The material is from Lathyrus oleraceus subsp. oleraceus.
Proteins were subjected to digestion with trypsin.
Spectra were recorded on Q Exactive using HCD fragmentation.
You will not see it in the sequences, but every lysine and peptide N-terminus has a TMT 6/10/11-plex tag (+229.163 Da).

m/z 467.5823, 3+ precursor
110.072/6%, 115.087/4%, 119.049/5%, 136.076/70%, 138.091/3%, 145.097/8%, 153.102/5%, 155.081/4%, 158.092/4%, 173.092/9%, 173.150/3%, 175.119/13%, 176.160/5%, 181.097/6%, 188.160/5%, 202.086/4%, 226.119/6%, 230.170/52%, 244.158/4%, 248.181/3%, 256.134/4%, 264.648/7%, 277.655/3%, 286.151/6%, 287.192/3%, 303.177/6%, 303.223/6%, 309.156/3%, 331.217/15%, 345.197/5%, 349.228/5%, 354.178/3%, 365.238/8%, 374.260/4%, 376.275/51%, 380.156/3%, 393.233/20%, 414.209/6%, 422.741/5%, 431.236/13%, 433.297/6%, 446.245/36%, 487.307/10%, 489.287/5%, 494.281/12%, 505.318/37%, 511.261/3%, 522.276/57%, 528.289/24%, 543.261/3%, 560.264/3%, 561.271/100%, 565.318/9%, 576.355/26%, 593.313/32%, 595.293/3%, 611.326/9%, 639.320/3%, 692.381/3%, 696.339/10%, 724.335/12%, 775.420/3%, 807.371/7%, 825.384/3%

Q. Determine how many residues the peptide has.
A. Number of residues: 8.

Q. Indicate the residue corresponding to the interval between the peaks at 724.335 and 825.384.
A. Difference 101.049, in line with threonine (T) (residue mass 101.048).

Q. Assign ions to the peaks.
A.
y1 376.275
y2 505.318
y3 576.355
b1 331.217
b2 446.245
b3 561.271
b4 724.335
b5 825.384
y2-H2O 487.307
y2-H2O^2 244.158
b3-H2O 543.261
b5-H2O 807.371
a1 303.223
a4 696.339
internal TA-CO 145.097
internal TA-H2O 155.081
internal TA 173.092
Y immonium 136.076
intact tag 230.170

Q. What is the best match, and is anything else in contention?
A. TN[+0.9840]DYTAEK [secure]